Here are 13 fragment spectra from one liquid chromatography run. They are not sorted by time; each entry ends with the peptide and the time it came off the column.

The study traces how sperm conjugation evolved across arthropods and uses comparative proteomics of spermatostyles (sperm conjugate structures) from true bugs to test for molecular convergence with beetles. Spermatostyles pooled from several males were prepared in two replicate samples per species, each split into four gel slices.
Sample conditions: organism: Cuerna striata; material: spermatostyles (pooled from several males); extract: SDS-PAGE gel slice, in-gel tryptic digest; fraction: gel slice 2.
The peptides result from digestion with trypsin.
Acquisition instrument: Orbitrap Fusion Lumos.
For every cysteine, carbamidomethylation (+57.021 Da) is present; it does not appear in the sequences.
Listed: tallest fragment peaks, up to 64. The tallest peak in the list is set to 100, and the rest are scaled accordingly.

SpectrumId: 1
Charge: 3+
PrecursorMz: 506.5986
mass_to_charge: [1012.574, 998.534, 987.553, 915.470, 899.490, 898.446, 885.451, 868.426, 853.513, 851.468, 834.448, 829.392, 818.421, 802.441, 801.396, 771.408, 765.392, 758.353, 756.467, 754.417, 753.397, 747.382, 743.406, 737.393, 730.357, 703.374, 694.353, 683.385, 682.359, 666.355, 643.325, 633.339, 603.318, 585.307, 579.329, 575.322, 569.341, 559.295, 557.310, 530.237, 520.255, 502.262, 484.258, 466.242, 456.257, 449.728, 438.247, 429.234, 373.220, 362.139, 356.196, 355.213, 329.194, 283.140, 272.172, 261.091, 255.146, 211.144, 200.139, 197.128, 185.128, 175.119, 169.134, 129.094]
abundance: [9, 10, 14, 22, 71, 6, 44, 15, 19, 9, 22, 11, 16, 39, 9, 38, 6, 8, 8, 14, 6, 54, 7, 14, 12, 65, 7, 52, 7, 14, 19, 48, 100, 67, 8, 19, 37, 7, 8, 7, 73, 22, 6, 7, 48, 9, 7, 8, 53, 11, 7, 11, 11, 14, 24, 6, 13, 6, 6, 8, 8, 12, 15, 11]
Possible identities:
1) KLMETPANLM(+15.99)TPR | confident
Matched peaks:
mz,ion
603.318,b5
520.255,y4
585.307,b5-18
747.382,y6
683.385,y6-64
456.257,y4-64
633.339,y5
885.451,b8
771.408,b7
569.341,y5-64
272.172,y2
915.470,y8
575.322,a5
818.421,y7
868.426,b8-17
283.140,int PAN
754.417,y7-64
255.146,y2-17
730.357,y6-17
175.119,y1
362.139,int MET
355.213,b3-18
998.534,b9
449.728,y8-17^2
801.396,y7-17
851.468,y8-64
682.359,b6-18
898.446,y8-17
261.091,int ME
484.258,b4-18
753.397,b7-18
Retention time: 54.5 min

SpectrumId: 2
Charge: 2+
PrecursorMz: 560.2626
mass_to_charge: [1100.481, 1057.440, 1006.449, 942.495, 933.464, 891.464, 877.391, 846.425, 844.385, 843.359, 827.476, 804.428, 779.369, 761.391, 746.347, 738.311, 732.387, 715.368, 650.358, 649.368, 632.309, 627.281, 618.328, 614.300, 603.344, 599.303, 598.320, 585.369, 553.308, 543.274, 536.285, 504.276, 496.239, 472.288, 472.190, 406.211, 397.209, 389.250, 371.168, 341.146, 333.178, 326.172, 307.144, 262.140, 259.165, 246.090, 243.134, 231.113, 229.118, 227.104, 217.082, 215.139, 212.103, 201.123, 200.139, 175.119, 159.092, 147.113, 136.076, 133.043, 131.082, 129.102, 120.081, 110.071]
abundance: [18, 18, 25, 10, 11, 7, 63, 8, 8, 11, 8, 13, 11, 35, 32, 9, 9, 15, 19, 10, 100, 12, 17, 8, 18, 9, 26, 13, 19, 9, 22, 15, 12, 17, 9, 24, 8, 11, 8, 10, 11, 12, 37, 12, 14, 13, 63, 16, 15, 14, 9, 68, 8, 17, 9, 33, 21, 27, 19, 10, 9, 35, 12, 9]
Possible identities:
1) LEMNPEVCK | confident
Matched peaks:
mz,ion
632.309,y5
215.139,a2
243.134,b2
877.391,y7
307.144,y2
129.102,y1-18
746.347,y6
147.113,y1
406.211,y3
326.172,int PEV
133.043,imm(C(cam))
341.146,int NPE
472.190,int EMNP
614.300,y5-18
Likely interfering peptide: QFSEMYADK (2+, m/z 559.75): y2 262.140, y3 333.178, y4 496.239, y5 627.281, y7 843.359
Retention time: 50.0 min

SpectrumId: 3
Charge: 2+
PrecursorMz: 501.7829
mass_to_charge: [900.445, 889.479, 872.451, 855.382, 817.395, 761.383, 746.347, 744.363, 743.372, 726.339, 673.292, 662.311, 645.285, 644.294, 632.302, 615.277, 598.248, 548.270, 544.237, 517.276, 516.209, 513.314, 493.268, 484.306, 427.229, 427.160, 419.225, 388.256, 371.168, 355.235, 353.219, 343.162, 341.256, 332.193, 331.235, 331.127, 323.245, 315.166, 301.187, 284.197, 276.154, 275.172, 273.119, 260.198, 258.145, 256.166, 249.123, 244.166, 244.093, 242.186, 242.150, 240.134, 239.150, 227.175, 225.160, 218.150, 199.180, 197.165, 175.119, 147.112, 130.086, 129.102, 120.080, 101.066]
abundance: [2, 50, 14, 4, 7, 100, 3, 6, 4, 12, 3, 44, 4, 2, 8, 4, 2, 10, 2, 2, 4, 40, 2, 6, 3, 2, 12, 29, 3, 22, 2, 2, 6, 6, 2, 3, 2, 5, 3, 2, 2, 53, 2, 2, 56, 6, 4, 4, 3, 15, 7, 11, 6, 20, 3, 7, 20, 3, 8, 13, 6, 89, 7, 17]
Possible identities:
1) LKVNESNAK | confident
Matched peaks:
mz,ion
761.383,y7
129.102,y1-18
889.479,y8
662.311,y6
242.186,b2
872.451,y8-17
147.112,y1
419.225,y4
548.270,y5
218.150,y2
341.256,b3
744.363,y7-17
332.193,y3
130.086,y1-17
315.166,y3-17
645.285,y6-17
743.372,y7-18
225.160,b2-17
331.127,int NES
343.162,int VNE
493.268,precursor-17^2
323.245,b3-18
644.294,y6-18
273.119,int SNA
Retention time: 21.7 min

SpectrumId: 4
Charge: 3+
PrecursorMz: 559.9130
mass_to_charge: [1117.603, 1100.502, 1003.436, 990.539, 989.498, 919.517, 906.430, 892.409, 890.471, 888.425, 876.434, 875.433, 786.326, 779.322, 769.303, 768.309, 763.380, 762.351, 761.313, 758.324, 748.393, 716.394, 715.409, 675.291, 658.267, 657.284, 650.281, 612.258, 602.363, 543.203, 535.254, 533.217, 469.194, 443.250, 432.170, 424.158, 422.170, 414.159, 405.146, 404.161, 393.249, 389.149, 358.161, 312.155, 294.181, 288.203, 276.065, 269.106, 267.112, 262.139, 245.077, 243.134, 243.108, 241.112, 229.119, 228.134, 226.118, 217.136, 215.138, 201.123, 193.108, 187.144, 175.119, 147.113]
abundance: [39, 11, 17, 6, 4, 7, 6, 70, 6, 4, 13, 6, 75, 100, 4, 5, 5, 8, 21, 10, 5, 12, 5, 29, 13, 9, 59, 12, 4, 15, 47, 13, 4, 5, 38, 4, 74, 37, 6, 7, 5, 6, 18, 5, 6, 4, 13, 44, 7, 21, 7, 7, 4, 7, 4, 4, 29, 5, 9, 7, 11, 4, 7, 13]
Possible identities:
1) HMYEPQIEDICDK | confident
Matched peaks:
mz,ion
779.322,y6
786.326,b6
422.170,y3
892.409,y7
650.281,y5
535.254,y4
269.106,b2
432.170,b3
414.159,b3-18
226.118,int PQ
262.139,y2
761.313,y6-18
358.161,int IED
1003.436,y8-17
543.203,b4-18
147.113,y1
276.065,int CD
658.267,b5
1100.502,y9-17
758.324,a6
215.138,int IE-28
245.077,int ED
404.161,y3-18
201.123,int DI-28
241.112,a2
243.134,int IE
389.149,int DIC
405.146,y3-17
768.309,b6-18
229.119,int DI
769.303,b6-17
Retention time: 62.0 min

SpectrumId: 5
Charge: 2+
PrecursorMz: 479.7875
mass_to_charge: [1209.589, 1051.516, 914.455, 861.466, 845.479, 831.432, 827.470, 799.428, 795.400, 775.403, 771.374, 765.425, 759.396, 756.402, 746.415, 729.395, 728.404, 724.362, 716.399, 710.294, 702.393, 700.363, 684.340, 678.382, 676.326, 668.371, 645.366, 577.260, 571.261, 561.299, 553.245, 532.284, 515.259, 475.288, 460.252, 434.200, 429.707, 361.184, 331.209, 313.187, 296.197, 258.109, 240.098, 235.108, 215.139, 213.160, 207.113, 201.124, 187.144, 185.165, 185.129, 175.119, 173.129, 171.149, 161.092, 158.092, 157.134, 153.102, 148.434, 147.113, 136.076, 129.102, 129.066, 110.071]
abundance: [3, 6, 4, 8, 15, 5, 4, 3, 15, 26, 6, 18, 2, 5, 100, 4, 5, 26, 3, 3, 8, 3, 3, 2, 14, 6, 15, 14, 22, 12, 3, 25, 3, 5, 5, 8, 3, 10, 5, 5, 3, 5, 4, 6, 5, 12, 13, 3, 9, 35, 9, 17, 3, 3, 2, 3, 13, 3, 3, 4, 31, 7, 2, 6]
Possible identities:
1) IVTLTQQR | confident
Matched peaks:
mz,ion
746.415,y6
185.165,a2
532.284,y4
175.119,y1
645.366,y5
845.479,y7
213.160,b2
728.404,y6-18
729.395,y6-17
827.470,y7-18
158.092,y1-17
296.197,b3-18
515.259,y4-17
Likely interfering peptide: YAYTEGVR (2+, m/z 479.74): b2 235.108, y3 331.209, y4 460.252, y5 561.299, y6 724.362, y7 795.400
Retention time: 42.3 min

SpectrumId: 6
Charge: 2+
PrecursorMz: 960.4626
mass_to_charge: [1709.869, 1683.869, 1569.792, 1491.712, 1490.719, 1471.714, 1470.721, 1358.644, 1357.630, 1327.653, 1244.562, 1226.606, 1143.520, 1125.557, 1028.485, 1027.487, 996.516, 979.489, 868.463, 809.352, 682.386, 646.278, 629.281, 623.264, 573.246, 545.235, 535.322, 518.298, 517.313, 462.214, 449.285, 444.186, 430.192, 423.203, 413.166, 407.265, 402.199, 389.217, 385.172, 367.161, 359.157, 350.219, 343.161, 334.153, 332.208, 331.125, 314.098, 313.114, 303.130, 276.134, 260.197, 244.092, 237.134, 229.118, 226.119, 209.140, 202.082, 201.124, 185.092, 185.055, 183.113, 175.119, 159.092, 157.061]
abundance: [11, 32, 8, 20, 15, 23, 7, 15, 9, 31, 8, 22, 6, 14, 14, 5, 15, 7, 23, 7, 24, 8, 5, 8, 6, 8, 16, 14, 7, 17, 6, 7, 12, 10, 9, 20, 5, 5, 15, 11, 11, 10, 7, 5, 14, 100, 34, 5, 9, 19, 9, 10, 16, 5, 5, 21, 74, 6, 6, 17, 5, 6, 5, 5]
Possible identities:
1) SNEVYTTEQWFQFLK | confident
Matched peaks:
mz,ion
331.125,b3
202.082,b2
314.098,b3-17
1327.653,y10
682.386,y5
868.463,y6
1226.606,y9
1491.712,y11 M+1
407.265,y3
276.134,int FQ
185.055,b2-17
535.322,y4
1490.719,y11
996.516,y7
1125.557,y8
518.298,y4-17
430.192,b4
244.092,int NE
413.166,b4-17
260.197,y2
303.130,a3
517.313,y4-18
444.186,int EQW
343.161,int NEV
979.489,y7-17
201.124,int EV-28
229.118,int EV
313.114,b3-18
159.092,imm(W)
389.217,int QFL
334.153,int WF
Retention time: 107.6 min

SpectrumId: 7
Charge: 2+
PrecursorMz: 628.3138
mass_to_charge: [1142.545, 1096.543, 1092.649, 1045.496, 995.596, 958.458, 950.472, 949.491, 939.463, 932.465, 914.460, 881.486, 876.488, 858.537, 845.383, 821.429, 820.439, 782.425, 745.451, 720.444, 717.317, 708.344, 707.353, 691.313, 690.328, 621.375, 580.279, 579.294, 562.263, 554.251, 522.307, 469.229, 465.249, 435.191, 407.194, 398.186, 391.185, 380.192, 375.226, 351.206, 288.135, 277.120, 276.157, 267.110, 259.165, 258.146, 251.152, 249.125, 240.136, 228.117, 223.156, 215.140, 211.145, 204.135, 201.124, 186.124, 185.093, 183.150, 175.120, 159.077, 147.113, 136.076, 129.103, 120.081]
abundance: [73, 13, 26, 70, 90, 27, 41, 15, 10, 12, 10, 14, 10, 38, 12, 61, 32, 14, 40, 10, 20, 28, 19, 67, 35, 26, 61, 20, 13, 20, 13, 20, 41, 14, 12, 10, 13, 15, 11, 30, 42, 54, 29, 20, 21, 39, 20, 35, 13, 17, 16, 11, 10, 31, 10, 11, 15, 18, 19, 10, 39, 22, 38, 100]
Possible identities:
1) LPSLQYYDEK | confident
Matched peaks:
mz,ion
1142.545,y9
1045.496,y8
147.113,y1
258.146,y2-18
129.103,y1-18
276.157,y2
958.458,y7
136.076,imm(Y)
717.317,y5
554.251,y4
183.150,a2
391.185,y3
845.383,y6
211.145,b2
Likely interfering peptide: YPHLSIAVVEK (2+, m/z 628.36): y3 375.226, b3 398.186, y7 745.451, b7 782.425, y8 858.537, y9 995.596, y10 1092.649
Retention time: 67.1 min

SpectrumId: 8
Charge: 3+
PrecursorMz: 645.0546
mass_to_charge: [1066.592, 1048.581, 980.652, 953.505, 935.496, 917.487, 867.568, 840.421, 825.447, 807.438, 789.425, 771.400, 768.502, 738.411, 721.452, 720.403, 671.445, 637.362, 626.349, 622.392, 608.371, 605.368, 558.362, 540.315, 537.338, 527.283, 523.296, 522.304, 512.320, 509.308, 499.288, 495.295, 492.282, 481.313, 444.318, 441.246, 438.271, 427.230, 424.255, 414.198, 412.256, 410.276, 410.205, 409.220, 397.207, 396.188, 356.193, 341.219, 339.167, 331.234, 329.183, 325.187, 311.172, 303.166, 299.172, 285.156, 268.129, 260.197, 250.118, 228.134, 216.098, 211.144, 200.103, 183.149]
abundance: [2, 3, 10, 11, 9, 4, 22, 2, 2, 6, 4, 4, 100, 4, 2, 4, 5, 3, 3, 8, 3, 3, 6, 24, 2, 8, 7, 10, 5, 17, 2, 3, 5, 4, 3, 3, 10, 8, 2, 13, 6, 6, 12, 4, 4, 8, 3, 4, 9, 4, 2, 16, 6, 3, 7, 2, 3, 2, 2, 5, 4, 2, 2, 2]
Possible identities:
1) QAGVAIPTSQLVPLNIAIK | confident
Matched peaks:
mz,ion
768.502,y7
540.315,b6
867.568,y8
509.308,int PLNIA
325.187,int PLN
414.198,int PTSQ
410.205,b5-17
953.505,b10
980.652,y9
522.304,b6-18
438.271,int QLVP
339.167,b4-17
935.496,b10-18
622.392,int PLNIAI
527.283,int PTSQL
427.230,b5
299.172,int NIA
558.362,y5
311.172,int SQL-18
412.256,int LNIA
807.438,b9-18
512.320,a6
671.445,y6
228.134,int LN
738.411,b8
409.220,b5-18
341.219,int QLV
331.234,y3
216.098,int SQ
720.403,b8-18
626.349,int PTSQLV
444.318,y4
356.193,b4
1048.581,b11-18
637.362,b7
211.144,int IP
329.183,int SQL
1066.592,b11
424.255,int VPLN
200.103,b2
183.149,int IP-28
260.197,y2
825.447,b9
Retention time: 100.5 min

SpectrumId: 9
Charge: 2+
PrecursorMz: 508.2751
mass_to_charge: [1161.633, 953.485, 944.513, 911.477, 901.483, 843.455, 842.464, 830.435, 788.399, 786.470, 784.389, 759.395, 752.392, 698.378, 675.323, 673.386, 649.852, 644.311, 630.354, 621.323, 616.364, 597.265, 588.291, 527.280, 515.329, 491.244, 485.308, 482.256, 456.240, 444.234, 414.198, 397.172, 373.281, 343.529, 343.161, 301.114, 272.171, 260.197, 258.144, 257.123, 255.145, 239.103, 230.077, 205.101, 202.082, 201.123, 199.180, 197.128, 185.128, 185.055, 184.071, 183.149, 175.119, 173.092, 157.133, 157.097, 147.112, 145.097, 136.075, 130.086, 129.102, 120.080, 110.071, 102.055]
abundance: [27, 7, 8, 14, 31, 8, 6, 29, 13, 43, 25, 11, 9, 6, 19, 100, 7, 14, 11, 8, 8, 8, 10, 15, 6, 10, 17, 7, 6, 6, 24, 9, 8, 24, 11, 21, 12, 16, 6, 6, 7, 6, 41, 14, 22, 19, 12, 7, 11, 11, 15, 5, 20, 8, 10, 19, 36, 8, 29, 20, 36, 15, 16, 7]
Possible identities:
1) NDLGNELIK | confident
Matched peaks:
mz,ion
673.386,y6
786.470,y7
230.077,b2
147.112,y1
129.102,y1-18
414.198,int LGNE
202.082,a2
301.114,int GNE
130.086,y1-17
260.197,y2
343.161,b3
373.281,y3
616.364,y5
102.055,imm(E)
Retention time: 58.0 min

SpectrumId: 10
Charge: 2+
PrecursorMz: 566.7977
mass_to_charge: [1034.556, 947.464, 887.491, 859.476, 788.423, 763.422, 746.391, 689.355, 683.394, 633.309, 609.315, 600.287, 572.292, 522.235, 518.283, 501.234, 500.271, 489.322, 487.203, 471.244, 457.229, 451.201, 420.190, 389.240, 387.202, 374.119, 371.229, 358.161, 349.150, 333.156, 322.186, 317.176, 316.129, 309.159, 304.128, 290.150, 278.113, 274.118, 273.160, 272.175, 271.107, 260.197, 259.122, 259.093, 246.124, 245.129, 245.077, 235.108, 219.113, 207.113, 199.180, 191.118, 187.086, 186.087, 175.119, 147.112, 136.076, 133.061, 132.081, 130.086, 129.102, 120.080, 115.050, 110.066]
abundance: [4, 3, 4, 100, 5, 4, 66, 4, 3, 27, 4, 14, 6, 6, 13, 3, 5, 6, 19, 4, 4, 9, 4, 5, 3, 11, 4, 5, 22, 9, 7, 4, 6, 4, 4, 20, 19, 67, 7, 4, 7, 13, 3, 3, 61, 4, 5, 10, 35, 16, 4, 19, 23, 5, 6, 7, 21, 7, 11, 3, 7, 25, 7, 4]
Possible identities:
1) SWILDEELK | confident
Matched peaks:
mz,ion
859.476,y7
274.118,b2
746.391,y6
246.124,a2
633.309,y5
487.203,int LDEE
518.283,y4
260.197,y2
374.119,int DEE
147.112,y1
129.102,y1-18
358.161,int LDE
245.077,int DE
389.240,y3
500.271,y4-18
371.229,y3-18
471.244,int ILDE
130.086,y1-17
259.093,int EE
387.202,b3
Retention time: 84.0 min

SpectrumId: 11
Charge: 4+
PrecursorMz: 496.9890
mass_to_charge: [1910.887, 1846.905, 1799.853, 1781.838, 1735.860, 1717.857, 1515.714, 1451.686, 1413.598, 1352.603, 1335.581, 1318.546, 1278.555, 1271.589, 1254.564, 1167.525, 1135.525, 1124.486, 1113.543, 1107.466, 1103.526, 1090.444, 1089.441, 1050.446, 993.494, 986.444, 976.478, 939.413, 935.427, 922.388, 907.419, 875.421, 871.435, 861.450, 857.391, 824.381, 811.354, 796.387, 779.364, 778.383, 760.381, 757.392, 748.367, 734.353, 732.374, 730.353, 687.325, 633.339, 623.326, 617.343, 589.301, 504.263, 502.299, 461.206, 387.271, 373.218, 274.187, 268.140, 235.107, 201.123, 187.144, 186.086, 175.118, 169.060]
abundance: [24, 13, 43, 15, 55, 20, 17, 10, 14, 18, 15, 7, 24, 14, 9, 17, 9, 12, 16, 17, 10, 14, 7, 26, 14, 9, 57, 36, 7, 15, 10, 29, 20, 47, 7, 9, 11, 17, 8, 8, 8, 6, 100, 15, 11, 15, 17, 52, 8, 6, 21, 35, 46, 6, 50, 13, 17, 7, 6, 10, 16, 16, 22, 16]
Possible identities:
1) GQQRPM(+15.99)TGHDIDMDLVR | confident
Matched peaks:
mz,ion
748.367,y6
976.478,y8
1735.860,y15-64
633.339,y5
387.271,y3
861.450,y7
502.299,y4
1799.853,y15
1910.887,y16-17
175.118,y1
1352.603,b12
1107.466,b10-17
274.187,y2
169.060,b2-17
1113.543,y9
186.086,b2
1781.838,y15-18
1335.581,b12-17
730.353,y6-18
1124.486,b10
1451.686,y13-64
Likely interfering peptide: KLM(+15.99)EAPANIMTPR (3+, m/z 496.60): y3 373.218, y4 504.263, b5 589.301, y5 617.343, b7 757.392, b8 871.435
Retention time: 52.8 min

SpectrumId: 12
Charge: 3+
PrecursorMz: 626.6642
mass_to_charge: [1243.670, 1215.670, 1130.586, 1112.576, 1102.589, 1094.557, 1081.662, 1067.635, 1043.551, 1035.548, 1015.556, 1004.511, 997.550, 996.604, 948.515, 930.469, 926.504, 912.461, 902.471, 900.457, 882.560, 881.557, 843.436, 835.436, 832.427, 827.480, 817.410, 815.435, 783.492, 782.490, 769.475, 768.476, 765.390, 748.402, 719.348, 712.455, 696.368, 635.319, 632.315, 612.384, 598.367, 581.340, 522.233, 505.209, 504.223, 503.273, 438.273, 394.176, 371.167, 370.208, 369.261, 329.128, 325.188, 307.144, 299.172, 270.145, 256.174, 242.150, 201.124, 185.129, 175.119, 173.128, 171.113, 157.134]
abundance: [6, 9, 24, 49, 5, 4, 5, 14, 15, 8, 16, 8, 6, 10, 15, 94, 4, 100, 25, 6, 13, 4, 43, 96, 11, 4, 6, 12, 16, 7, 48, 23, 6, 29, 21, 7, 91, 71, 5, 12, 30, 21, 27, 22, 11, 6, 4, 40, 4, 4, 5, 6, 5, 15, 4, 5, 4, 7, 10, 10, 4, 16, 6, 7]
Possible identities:
1) VRLPDDFSISIIQSCK | confident
Matched peaks:
mz,ion
912.461,b8-18
835.436,y7
930.469,b8
696.368,b6
635.319,y5
1112.576,b10-18
843.436,b7
394.176,y3
748.402,y6
522.233,y4
902.471,a8
1130.586,b10
505.209,y4-17
581.340,b5
1015.556,a9
173.128,int SI-28
307.144,y2
948.515,y8
1043.551,b9
504.223,y4-18
201.124,int SI
1215.670,a11
1035.548,y9
242.150,int IQ
1243.670,b11
1102.589,a10
369.261,b3
256.174,b2
Likely interfering peptide: AVCMLSNTTAISEAWAR (3+, m/z 627.64): b2 171.113, y1 175.119, y4 503.273, y5 632.315, y6 719.348, y7 832.427, y9 1004.511
Retention time: 88.4 min

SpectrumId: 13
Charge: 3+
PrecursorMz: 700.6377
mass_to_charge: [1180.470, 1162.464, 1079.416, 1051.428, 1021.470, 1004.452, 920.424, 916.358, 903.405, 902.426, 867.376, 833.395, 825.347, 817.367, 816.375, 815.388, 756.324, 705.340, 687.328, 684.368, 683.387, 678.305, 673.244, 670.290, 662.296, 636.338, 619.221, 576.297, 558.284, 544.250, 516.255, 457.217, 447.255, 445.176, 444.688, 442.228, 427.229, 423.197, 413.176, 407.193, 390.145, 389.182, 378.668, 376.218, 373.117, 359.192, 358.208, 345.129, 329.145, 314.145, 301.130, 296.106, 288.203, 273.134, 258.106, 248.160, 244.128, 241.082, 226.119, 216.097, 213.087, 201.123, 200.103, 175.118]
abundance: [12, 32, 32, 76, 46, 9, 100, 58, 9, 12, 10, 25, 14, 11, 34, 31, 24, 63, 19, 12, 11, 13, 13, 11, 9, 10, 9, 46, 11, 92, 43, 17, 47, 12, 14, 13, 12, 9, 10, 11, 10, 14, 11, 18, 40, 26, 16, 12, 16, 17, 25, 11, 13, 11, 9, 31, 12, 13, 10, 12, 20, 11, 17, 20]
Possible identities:
1) DKYHPDCYTSQEEAQTK | confident
Matched peaks:
mz,ion
920.424,y8
544.250,b4
1051.428,a8
705.340,y6
916.358,b7
447.255,y4
576.297,y5
1021.470,y9
516.255,a4
373.117,int PDC
816.375,y7-17
1079.416,b8
1162.464,b9-18
815.388,y7-18
248.160,y2
359.192,y3-17
833.395,y7
301.130,int YH
756.324,b6
213.087,int PD
687.328,y6-18
376.218,y3
200.103,int AQ
329.145,int EAQ
358.208,y3-18
389.182,b3-18
216.097,int SQ
244.128,b2
902.426,y8-18
1180.470,b9
558.284,y5-18
407.193,b3
273.134,int YH-28
378.668,b6^2
226.119,b2-18
258.106,int QE
903.405,y8-17
662.296,y16^3
1004.452,y9-17
Retention time: 35.9 min